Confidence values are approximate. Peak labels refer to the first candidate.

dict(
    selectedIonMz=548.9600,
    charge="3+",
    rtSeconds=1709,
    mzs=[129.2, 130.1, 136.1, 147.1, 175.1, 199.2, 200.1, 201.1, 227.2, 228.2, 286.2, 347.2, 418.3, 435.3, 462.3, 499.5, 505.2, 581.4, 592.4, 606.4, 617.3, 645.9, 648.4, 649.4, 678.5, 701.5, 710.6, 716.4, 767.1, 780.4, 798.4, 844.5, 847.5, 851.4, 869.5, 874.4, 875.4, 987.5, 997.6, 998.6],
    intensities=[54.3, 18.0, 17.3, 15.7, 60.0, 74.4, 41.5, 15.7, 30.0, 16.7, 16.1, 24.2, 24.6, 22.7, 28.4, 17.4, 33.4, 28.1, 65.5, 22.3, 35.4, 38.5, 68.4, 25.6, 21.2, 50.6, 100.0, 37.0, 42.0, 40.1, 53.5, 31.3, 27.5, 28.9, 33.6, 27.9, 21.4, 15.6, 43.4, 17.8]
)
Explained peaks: y1 +R = 175.1, y4 +SLS = 462.3, y6 +VS = 648.4, y8 +AQ = 847.5, b3²⁺ +AAQ = 136.1, b7 = 798.4, b8 +A = 869.5, b8²⁺ = 435.3, b9 +Q = 997.6, b9²⁺ = 499.5, b11²⁺ +VS = 592.4, b8-H2O = 851.4, y6+i = 649.4, b9+i = 998.6
Peptide candidates:
1. AAQRELEAQVSSLSR, 90%
Modifications: none | Intensity explained: 37% | Bond coverage: 6 of 14 | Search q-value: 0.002 | Neutral mass: 1643.858 Da | Order taken from the database: A1-Q3, R4-E7, V10-S11, S12-S14

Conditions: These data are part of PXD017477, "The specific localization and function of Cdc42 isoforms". The sample derives from Homo sapiens. Conditions of this sample: strain: HEK; material: cell lysate; extract: GFP-Trap immunoprecipitation, on-bead trypsin/LysC digest; time: 2 days after transfection. Digestion of the proteins employed trypsin. The instrument in this experiment was Orbitrap Fusion; ions were fragmented by HCD. Fragment tolerance: 0.5 m/z.